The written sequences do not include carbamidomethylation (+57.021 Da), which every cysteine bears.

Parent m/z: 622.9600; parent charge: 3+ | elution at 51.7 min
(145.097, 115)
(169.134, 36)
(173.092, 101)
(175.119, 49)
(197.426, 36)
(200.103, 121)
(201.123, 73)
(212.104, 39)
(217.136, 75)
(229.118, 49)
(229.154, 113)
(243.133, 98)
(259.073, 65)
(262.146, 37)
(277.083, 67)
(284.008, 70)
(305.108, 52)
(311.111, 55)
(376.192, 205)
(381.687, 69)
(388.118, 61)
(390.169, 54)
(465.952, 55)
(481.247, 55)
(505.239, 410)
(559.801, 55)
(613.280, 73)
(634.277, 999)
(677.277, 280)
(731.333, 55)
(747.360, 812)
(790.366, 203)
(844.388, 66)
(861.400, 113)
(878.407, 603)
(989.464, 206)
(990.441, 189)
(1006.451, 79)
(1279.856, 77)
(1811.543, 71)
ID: TAVEM[Oxidation]EIAQMLEENSR
Assignment confidence: 99%
Modified residues: oxidation on M5
Elemental formula: C75H127N21O30S2
Calculated mass: 1865.8499 Da
Precursor mass error: +4.4 ppm
Explained intensity: 80%
Bond coverage: 11 of 15
From protein: Tropomodulin-2 (TMOD2, Q9NZR1)
Position in protein: 298-313
Organism: Homo sapiens
Precursor neutral mass: 1865.858 Da
Order not fixed by the main ion series: T1-A2, V3-E6
Fragment annotation: 175.119: y1, 262.146: y2, 376.192: y3, 505.239: y4, 634.277: y5, 747.360: y6, 878.407: y7, 1006.451: y8, 173.092: b2, 677.277: b6, 790.366: b7, 861.400: b8, 989.464: b9, 613.280: b6-CH4SO, 145.097: a2, 200.103: int. AQ, 201.123: int. VE-CO, 229.118: int. VE, 243.133: int. EI, 259.073: int. EM[Oxidation]-H2O, 277.083: int. EM[Oxidation], 390.169: int. M[Oxidation]EI

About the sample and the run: Sample origin: Homo sapiens. Note that fragmentation was by HCD.